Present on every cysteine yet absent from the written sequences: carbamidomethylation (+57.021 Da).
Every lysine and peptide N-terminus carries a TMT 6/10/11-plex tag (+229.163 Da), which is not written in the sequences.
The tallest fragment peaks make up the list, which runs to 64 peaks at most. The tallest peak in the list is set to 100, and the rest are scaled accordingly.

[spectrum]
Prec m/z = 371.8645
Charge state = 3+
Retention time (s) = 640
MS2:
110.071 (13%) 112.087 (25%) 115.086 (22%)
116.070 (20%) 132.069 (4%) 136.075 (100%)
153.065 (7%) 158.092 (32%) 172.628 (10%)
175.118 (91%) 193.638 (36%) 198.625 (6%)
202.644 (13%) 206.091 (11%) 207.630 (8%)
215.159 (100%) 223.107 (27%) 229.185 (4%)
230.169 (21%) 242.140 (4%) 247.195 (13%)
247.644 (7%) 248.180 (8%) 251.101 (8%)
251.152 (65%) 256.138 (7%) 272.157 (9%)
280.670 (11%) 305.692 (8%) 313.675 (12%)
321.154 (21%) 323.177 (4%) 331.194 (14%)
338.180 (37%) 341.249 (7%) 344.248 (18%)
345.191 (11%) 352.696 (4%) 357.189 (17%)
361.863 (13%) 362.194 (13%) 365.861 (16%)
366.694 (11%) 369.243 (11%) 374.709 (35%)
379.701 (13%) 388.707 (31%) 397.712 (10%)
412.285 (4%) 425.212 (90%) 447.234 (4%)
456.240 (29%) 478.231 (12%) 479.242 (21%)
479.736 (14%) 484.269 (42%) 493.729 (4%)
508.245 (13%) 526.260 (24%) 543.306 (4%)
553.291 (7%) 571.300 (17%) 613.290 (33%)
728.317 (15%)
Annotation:
immonium Y	136.075
y1	175.118
y3	425.212
b2 2+	251.152
b2-NH3	484.269
y2	338.180
b1 2+	193.638
y5	613.290
y1-NH3	158.092
b5 2+	388.707
int SY-CO	223.107
immonium R-NH3	112.087
y4	526.260
cleaved tag	230.169
y2-NH3	321.154
b3-NH3	571.300
parent-H2O 3+	365.861
y6	728.317
b5-H2O 2+	379.701
y4-H2O	508.245
b4 2+	345.191
int SY	251.101
Candidates, best first:
1. RDSTSYR (99%)
Molecular formula: C43[13C]4H77N14[15N]O16; Calculated mass: 1112.5777 Da; Intensity explained: 58%; Backbone bonds with an ion: 6 of 6; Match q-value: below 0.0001; Taxon: Mus musculus; Measured neutral mass: 1112.572 Da; Stretches of unproven order: none

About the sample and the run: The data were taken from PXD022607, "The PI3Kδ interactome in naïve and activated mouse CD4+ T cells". Sampled organism(s): Mus musculus. Sample conditions: material: CD4+ T cell blasts; extract: streptavidin affinity purification; mixed: p110δ-AviTag vs control pull-down, unstimulated vs TCR-stimulated. Protease used: trypsin. Mass spectrometer: Q Exactive Plus. Fragmentation method: HCD.